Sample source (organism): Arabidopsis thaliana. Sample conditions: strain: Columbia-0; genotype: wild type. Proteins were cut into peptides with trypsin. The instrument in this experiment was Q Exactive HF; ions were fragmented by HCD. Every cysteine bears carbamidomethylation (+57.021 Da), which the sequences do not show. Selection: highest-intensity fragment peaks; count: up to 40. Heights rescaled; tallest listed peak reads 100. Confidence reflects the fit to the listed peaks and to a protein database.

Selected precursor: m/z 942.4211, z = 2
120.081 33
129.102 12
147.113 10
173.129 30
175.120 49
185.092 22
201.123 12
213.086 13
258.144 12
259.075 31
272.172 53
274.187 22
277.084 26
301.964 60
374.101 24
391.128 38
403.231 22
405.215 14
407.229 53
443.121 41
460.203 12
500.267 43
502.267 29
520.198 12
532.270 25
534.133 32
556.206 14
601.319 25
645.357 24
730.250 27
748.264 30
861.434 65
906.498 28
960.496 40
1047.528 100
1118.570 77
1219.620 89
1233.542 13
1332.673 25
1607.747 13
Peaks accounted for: 1047.528 y9 | 1219.620 y11 | 1118.570 y10 | 861.434 y7 | 175.120 y1 | 960.496 y8 | 534.133 b4-H2O | 259.075 b2-H2O | 748.264 b6-H2O | 277.084 b2 | 532.270 y4 | 374.101 b3-H2O | 645.357 y5 | 403.231 y3 | 274.187 y2 | 213.086 b2-CH4SO | 1607.747 y14 | 258.144 int ASV
Hits: {"EM[Oxidation]DCLTASVSEIEEVR": "99%"}
Modified residues: oxidation on M2; Intensity explained: 53%; Bonds covered: 11 of 15; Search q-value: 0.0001; Precursor neutral mass: 1882.828 Da